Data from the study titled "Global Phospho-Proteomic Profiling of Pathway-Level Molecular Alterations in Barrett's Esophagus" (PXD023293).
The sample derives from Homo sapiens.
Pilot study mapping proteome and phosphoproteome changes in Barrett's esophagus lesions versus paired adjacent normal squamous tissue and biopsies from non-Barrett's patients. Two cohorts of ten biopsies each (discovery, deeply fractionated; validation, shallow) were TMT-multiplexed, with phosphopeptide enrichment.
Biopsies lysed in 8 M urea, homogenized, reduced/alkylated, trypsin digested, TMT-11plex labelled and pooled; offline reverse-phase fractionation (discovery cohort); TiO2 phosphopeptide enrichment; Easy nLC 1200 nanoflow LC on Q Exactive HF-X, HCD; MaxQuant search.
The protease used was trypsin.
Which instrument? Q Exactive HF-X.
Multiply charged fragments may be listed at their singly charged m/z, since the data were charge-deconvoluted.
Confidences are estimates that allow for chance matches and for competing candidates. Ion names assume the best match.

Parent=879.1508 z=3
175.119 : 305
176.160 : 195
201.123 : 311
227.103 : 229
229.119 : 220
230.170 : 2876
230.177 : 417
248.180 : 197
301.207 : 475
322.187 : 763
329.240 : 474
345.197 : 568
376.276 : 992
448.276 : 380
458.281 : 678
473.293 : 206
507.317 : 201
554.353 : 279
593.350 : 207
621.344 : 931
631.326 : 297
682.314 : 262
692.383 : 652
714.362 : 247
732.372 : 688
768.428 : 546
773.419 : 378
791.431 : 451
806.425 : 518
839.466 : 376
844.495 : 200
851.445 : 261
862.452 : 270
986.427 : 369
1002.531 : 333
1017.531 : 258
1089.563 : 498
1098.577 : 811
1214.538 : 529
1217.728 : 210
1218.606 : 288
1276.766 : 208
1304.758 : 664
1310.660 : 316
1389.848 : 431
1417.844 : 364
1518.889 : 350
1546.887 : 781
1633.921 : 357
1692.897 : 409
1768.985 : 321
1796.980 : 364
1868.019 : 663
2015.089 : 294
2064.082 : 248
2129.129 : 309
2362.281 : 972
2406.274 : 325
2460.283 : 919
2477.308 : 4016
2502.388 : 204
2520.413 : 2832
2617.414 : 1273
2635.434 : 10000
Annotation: 230.170 (cleaved tag), 376.276 (y1), 473.293 (b2), 507.317 (y2), 554.353 (b3-18), 768.428 (y4), 839.466 (y5), 1002.531 (y6), 1089.563 (y7), 1217.728 (b7), 1218.606 (y8), 1276.766 (a8), 1304.758 (b8), 1389.848 (a9), 1417.844 (b9), 1518.889 (a10), 1546.887 (b10), 1633.921 (b11), 1768.985 (a12), 1796.980 (b12), 1868.019 (b13), 2015.089 (b14), 2064.082 (y14), 2129.129 (b15), 2502.388 (y16-18), 2520.413 (y16), 2635.434 (precursor)
Top candidate: DK[TMT6plex]VSSK[TMT6plex]NSLESYAFNMK[TMT6plex]
How sure: 0.99
Molecular formula: C108[13C]12H194N25[15N]3O35S | Calculated monoisotopic mass: 2634.4296 Da | Share of listed intensity explained: 55% | Bonds covered: 13 of 16 | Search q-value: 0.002 | Organism: Homo sapiens | Stretches of unproven order: S4-N7